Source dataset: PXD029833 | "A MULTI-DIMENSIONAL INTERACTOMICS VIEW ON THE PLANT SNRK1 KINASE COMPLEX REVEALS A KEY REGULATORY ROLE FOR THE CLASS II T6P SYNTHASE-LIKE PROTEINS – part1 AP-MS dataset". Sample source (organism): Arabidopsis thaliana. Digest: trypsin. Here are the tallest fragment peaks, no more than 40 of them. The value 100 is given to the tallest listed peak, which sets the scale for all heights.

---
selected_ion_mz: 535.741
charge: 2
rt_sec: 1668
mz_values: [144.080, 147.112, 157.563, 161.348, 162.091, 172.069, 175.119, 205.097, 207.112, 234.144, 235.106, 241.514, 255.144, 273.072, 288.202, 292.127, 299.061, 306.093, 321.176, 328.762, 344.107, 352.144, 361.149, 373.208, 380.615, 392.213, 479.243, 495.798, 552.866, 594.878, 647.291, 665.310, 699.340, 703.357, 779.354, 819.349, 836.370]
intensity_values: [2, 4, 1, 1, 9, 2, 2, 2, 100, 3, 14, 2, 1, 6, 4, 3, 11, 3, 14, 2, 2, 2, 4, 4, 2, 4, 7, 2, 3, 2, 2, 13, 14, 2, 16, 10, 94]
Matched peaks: 147.112 y1; 172.069 int(GN); 205.097 int(FG); 207.112 a2; 234.144 y2; 235.106 b2; 292.127 b3; 321.176 y3; 392.213 y4; 479.243 y5; 647.291 y7-18; 665.310 y7; 779.354 y8; 819.349 y9-17; 836.370 y9
Peptide call: SFGNEGSASSK
Posterior probability: 0.99
Mods: none | Formula: C43H67N13O19 | Explained intensity: 78%